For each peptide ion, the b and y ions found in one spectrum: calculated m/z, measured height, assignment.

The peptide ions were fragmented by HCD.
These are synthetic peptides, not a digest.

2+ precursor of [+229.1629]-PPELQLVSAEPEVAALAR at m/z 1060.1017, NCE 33
175.119 50 y1
246.156 8 y2
327.223 11 b1
359.240 7 y3
424.276 1 b2
430.277 10 y4
501.314 12 y5
553.318 72 b3
600.383 38 y6
666.402 42 b4
729.425 2 y7
794.461 53 b5
826.478 100 y8
907.545 48 b6
955.521 16 y9
1006.613 59 b7
1026.558 16 y10
1093.646 16 b8
1113.590 53 y11
1164.683 15 b9
1212.658 29 y12
1293.725 62 b10
1325.742 19 y13
1453.801 14 y14
1519.821 6 b12
1566.885 13 y15
1618.889 2 b13
1695.928 2 y16
1792.980 14 y17

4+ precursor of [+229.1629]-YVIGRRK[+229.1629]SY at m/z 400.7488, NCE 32
182.081 6 y1
269.113 3 y2
325.541 6 b6+++
332.536 1 y6+++
391.740 6 y4++
393.234 92 b1
403.254 15 y8+++
409.758 3 b5++
473.638 4 b8+++
487.809 3 b6++
492.302 100 b2
498.301 10 y6++
554.843 7 y7++
604.377 11 y8++
605.386 4 b3
626.371 7 y3

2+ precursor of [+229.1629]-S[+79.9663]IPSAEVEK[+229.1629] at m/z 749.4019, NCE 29
376.276 26 y1
397.169 45 b1
494.779 4 y7++
505.318 13 y2
510.253 11 b2
551.321 2 y8++
604.387 14 y3
733.429 8 y4
765.375 2 b5
804.466 7 y5
891.498 6 y6
894.417 4 b6
988.551 100 y7
993.486 3 b7
1101.635 17 y8
1122.528 6 b8

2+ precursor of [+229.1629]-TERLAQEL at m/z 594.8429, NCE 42
132.102 100 y1
261.145 7 y2
331.218 63 b1
365.226 19 b4++
389.203 11 y3
400.745 37 b5++
460.260 93 b2
464.774 85 b6++
529.296 81 b7++
573.324 15 y5
616.362 26 b3
729.425 56 y6
800.483 33 b5
858.468 22 y7
928.541 11 b6

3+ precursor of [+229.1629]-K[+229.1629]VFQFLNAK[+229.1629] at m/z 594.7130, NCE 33
294.218 10 b1++
337.724 1 y4++
343.752 22 b2++
376.276 24 y1
417.286 38 b3++
447.313 29 y2
481.315 90 b4++
554.850 100 b5++
561.356 76 y3
587.428 7 b1
611.392 83 b6++
668.413 35 b7++
674.440 37 y4
686.497 4 b2
703.932 10 b8++
821.508 23 y5
833.565 3 b3
949.567 8 y6
961.624 4 b4
1096.635 5 y7
1108.692 3 b5
1195.704 1 y8
1221.776 2 b6

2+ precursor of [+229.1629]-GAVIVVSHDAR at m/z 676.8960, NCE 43
175.119 30 y1
246.156 100 y2
287.192 12 b1
358.229 31 b2
361.183 4 y3
457.297 47 b3
498.242 3 y4
554.322 5 b9++
570.381 54 b4
585.274 4 y5
669.450 39 b5
684.342 5 y6
768.518 15 b6
783.411 5 y7
855.550 8 b7
896.495 6 y8
995.563 3 y9
1066.600 2 y10
1107.636 3 b9

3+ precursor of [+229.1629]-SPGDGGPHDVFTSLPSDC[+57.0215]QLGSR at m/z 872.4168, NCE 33
175.119 3 y1
317.202 6 b1
319.172 2 y3
432.257 1 y4
467.733 15 b8++
510.232 5 y9++
525.246 100 b9++
574.780 55 b10++
586.303 14 b4
643.325 1 b5
648.315 20 b11++
698.838 5 b12++
700.346 11 b6
720.346 11 y6
734.348 3 y13++
742.354 7 b13++
797.399 1 b7
798.896 2 b14++
835.373 2 y7
922.405 3 y8
934.458 1 b8
1015.473 1 y19++
1019.457 42 y9
1049.485 2 b9
1132.542 4 y10
1219.574 9 y11
1320.621 7 y12
1467.690 6 y13
1566.758 2 y14